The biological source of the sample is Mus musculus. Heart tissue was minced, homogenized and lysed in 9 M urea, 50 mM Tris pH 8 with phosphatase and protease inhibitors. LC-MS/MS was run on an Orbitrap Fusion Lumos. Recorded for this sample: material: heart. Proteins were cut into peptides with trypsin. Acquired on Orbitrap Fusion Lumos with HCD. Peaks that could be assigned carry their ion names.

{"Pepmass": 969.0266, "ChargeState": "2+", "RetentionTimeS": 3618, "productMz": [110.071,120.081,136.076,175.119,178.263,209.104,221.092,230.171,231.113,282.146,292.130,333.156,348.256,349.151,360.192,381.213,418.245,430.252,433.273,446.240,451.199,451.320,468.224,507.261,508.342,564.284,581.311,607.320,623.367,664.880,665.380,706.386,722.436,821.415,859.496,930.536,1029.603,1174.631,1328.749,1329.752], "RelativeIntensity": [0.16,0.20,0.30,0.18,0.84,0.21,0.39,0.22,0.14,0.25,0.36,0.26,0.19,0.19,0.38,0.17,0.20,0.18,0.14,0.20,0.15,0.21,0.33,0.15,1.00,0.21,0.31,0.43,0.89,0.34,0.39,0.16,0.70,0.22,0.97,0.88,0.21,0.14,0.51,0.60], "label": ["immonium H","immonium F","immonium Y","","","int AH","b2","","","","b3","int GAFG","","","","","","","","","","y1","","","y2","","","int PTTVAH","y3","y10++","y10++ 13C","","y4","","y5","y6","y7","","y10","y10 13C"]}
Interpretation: YGAFGLPTTVAHVDGK[TMTpro] (prob. 0.99)
Formula: C83[13C]7H138N20[15N]2O25
Monoisotopic mass: 1936.0379 Da
Error: +0.4 ppm
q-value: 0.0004